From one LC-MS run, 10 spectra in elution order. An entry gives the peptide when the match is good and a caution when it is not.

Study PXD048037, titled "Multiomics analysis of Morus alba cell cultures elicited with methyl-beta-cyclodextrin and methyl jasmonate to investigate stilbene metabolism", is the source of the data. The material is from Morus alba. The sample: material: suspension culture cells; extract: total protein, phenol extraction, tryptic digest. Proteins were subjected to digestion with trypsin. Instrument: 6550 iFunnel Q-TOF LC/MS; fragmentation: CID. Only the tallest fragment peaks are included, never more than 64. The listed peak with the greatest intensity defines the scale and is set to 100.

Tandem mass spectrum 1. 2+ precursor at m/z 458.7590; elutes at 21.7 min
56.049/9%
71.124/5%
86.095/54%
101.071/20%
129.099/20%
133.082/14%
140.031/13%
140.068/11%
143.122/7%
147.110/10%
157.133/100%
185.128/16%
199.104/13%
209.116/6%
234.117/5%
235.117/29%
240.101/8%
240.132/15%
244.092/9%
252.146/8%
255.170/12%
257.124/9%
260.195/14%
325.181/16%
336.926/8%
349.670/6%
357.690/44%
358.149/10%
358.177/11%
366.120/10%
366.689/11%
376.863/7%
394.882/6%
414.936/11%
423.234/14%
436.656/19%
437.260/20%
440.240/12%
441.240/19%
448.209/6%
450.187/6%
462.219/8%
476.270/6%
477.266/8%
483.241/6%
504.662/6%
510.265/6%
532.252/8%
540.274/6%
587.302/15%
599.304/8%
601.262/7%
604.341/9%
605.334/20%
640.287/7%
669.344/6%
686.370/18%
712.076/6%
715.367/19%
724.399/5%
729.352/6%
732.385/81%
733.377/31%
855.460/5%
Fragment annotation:
86.095  Imm-L/I
101.071  Imm-Q
147.110  y1
157.133  a2
185.128  b2
257.124  int QQ
260.195  y2
357.690  y6-H2O^2
358.177  y6-NH3^2
366.689  y6^2
423.234  y7^2
441.240  b4
476.270  y4
510.265  b5-H2O
587.302  y5-NH3
640.287  b6-NH3
715.367  y6-NH3
732.385  y6
Likeliest peptide: ALQQST(fo)LK (confidence 45%); alternatively ALQQS(fo)TLK (confidence 40%)

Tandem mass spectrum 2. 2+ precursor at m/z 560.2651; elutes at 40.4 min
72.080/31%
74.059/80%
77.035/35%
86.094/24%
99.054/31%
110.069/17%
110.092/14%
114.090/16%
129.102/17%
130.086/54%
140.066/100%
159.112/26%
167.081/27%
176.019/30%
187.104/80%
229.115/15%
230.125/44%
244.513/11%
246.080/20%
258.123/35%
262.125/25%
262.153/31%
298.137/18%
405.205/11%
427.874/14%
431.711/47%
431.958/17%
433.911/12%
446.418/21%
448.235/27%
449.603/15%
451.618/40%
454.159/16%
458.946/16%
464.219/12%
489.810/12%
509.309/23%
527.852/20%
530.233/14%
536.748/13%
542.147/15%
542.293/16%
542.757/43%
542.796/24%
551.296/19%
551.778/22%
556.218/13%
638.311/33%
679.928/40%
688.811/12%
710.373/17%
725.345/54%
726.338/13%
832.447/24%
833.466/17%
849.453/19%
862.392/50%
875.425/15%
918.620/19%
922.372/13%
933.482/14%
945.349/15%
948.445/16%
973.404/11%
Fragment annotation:
74.059  Imm-T
110.069  Imm-H
129.102  y1-H2O
130.086  y1-NH3
230.125  a2
258.123  b2
431.711  y8^2
638.311  y6
725.345  y7
862.392  y8
973.404  b9
Likeliest peptide: AWHSAGTFDK (confidence 65%)

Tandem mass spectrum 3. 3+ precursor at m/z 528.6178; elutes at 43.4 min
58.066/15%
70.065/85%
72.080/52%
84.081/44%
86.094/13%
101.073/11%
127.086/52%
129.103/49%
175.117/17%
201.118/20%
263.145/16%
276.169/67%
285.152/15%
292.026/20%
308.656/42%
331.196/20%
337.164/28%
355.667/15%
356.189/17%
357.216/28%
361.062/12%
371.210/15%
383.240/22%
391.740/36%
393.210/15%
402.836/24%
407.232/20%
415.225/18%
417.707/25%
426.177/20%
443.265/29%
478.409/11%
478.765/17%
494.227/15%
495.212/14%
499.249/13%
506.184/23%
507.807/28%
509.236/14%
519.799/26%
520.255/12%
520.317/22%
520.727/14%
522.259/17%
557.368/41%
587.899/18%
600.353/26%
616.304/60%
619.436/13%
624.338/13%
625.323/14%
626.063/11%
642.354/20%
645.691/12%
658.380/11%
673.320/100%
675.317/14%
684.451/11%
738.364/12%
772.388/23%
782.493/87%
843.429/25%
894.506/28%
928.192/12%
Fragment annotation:
70.065  Imm-P
72.080  Imm-V
84.081  Imm-K-NH3
86.094  Imm-L/I
129.103  a1
175.117  y1
263.145  b5-H2O^2
308.656  y6^2
337.164  y7^2
371.210  b7^2
616.304  y6
624.338  b6-H2O
625.323  b6-NH3
642.354  b6
673.320  y7
772.388  y8
843.429  y9
894.506  b9-NH3
Likeliest peptide: (carb)-LNSGKVVAVGPGATDR (confidence 20%); alternatively LNSGK(carb)VVAVGPGATDR (confidence 15%)

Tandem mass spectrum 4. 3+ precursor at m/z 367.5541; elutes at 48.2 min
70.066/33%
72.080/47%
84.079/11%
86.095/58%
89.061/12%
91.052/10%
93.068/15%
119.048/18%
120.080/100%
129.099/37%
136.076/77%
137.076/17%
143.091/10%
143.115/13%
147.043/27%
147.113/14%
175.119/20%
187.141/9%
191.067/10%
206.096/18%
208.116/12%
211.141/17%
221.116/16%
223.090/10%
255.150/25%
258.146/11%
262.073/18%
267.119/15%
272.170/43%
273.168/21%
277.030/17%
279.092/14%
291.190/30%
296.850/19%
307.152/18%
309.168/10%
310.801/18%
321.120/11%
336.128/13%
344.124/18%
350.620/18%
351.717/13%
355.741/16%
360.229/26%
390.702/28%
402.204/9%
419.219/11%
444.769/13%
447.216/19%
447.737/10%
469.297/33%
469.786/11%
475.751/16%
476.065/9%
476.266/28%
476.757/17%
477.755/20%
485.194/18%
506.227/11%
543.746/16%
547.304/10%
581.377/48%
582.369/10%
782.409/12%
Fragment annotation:
70.066  Imm-P
72.080  Imm-V
84.079  Imm-K-NH3
86.095  Imm-L/I
136.076  Imm-Y
175.119  y1
255.150  y2-NH3
272.170  y2
279.092  b2
291.190  y5^2
309.168  b5^2
469.297  y8^2
581.377  y5
Likeliest peptide: YS(fo)LKPLVPR (confidence 75%); alternatively (fo)-YSLKPLVPR (confidence 15%)

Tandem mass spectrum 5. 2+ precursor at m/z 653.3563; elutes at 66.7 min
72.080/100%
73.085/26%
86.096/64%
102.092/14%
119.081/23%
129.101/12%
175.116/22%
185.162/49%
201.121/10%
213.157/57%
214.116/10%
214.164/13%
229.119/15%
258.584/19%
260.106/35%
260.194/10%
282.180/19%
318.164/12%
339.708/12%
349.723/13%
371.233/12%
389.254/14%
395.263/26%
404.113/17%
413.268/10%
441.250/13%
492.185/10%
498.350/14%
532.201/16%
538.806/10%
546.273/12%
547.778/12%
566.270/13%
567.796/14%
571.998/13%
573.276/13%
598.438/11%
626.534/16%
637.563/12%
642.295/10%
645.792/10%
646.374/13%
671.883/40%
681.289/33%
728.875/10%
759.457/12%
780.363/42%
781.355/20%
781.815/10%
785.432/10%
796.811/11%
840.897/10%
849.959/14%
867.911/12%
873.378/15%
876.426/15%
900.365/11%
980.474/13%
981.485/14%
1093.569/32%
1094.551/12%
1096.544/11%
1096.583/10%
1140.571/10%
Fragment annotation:
72.080  Imm-V
86.096  Imm-L/I
175.116  y1
185.162  a2
213.157  b2
395.263  b4-H2O
413.268  b4
566.270  y4
681.289  y5
780.363  y6
876.426  y7-NH3
980.474  y8
981.485  y8 isotope
1093.569  y9
Likeliest peptide: VLLSIVDNYNR (confidence 90%)
Modified residues: none | Share of listed intensity explained: 41%

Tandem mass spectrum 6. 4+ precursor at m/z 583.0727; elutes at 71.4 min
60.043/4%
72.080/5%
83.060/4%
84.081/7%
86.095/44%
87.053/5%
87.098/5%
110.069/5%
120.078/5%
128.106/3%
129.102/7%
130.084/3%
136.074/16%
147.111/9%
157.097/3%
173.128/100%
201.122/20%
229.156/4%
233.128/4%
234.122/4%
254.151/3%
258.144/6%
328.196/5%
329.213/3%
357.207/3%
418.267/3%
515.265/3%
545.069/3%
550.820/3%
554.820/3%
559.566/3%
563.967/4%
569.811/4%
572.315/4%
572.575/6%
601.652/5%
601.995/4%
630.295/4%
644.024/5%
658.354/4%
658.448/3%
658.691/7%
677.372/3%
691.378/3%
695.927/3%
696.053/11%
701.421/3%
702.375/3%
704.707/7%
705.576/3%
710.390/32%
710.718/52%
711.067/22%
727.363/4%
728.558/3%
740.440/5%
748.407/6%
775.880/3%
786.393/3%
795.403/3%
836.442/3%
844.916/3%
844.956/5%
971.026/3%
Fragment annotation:
60.043  a1
72.080  Imm-V
84.081  Imm-K-NH3
86.095  Imm-L/I
87.098  Imm-L/I isotope
110.069  Imm-H
129.102  y1-H2O
130.084  y1-NH3
147.111  y1
157.097  int GV
173.128  a2
201.122  b2
258.144  b3
328.196  int GVK(carb)
329.213  y6^2
357.207  b4
658.354  y18^3
658.691  y18^3 isotope
691.378  y19^3
710.390  y20^3
710.718  y20^3 isotope
786.393  y15-H2O^2
795.403  y15^2
Likeliest peptide: SLGVK(carb)LVHGDLNDHGSLVNAIK (confidence 25%)

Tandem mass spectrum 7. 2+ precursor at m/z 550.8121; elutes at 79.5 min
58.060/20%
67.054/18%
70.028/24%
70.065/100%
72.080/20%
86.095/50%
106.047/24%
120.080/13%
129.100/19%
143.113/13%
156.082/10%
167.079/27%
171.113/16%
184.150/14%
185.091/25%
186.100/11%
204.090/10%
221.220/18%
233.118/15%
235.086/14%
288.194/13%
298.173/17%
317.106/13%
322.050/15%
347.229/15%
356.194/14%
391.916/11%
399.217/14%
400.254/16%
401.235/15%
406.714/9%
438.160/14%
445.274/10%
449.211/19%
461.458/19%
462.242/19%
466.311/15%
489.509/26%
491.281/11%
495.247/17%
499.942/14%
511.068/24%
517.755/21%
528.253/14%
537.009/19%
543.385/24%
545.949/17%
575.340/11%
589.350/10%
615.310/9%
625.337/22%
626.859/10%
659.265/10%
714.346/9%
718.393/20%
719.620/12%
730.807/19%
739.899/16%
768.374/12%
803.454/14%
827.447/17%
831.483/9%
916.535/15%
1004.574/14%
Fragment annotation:
70.065  Imm-P
72.080  Imm-V
86.095  Imm-L/I
167.079  b2-H2O
185.091  b2
298.173  b3
347.229  y3
575.340  y5
803.454  y7
916.535  y8
Likeliest peptide: PSIVELDSLK (confidence 45%)

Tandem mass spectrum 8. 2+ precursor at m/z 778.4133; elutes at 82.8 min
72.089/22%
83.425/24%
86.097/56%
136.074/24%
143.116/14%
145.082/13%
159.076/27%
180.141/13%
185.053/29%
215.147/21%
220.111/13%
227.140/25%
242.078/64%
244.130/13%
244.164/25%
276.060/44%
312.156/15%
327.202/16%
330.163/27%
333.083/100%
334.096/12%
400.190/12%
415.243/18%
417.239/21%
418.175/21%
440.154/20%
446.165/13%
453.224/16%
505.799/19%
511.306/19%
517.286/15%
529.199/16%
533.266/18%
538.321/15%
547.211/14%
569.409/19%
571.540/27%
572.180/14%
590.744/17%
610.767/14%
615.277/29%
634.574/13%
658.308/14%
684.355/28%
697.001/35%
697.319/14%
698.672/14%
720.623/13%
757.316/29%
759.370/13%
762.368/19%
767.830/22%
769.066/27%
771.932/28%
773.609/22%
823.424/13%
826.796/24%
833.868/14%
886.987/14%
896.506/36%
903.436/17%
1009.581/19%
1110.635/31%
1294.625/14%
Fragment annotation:
86.097  Imm-L/I
227.140  y2-NH3
244.164  y2
276.060  b2
333.083  b3
446.165  b4
529.199  b5-H2O
547.211  b5
684.355  y6
759.370  b7
896.506  y8
1009.581  y9
1110.635  y10
1294.625  b12-H2O
Likeliest peptide: DC(cam)GLTIVLS(fo)PEVPK (confidence 85%)
Modified residues: carbamidomethylation on C2 and formylation on S9 | Share of listed intensity explained: 30%

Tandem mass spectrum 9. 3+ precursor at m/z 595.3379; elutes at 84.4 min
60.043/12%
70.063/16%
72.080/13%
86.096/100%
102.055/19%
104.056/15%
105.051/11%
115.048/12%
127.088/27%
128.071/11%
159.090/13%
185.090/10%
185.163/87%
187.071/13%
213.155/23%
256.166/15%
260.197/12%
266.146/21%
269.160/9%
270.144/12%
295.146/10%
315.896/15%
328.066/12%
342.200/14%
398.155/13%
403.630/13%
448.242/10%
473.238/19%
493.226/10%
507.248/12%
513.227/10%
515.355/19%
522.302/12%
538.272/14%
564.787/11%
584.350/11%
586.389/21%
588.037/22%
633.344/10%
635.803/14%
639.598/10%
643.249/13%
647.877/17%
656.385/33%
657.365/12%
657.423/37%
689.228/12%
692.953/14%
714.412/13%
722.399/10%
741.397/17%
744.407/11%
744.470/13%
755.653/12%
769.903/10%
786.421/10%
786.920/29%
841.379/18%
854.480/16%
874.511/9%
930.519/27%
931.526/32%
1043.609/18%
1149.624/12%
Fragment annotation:
60.043  Imm-S
70.063  Imm-P
72.080  Imm-V
86.096  Imm-L/I
102.055  Imm-E
104.056  Imm-M
185.163  a2
187.071  int GE
256.166  int AAI
260.197  y2
269.160  int PK(carb)
342.200  b3
473.238  b4
515.355  y5
522.302  y11^2
586.389  y6
647.877  y13-NH3^2
656.385  y13^2
657.423  y7
741.397  b6
744.470  y8
786.421  y15^2
854.480  b7
930.519  y10
1043.609  y11
Likeliest peptide: LVEMPK(carb)LGESAAIAAIK (confidence 45%); alternatively IVEMPK(carb)LGESAAIAALK (confidence 45%)

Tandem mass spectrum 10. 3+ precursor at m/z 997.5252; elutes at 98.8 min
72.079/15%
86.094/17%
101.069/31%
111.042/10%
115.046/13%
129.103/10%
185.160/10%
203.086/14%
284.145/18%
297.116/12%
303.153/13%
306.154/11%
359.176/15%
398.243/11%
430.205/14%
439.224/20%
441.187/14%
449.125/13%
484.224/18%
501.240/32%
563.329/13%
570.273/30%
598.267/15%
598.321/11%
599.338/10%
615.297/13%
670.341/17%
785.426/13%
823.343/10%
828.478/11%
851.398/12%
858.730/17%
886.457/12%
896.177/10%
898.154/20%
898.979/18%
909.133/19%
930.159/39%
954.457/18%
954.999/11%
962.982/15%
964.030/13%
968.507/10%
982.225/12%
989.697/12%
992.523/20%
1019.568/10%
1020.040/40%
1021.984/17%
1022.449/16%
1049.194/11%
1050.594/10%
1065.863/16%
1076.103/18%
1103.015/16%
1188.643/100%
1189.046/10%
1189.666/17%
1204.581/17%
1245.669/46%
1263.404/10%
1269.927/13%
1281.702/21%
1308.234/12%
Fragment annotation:
72.079  Imm-V
86.094  Imm-L/I
203.086  b2
284.145  b3-H2O
306.154  y2
359.176  int MVQ
430.205  b4
484.224  b5-NH3
501.240  b5
598.267  b6-NH3
615.297  b6
886.457  y7
898.979  y15^2
1019.568  y17^2
1076.103  y18^2
1188.643  y20^2
1245.669  y21^2
Likeliest peptide: AMVQANPQILQPMLQE(me)LGKQNPQLMR (confidence 25%); alternatively AMVQANPQILQPMLQELGK(me)QNPQLMR (confidence 10%)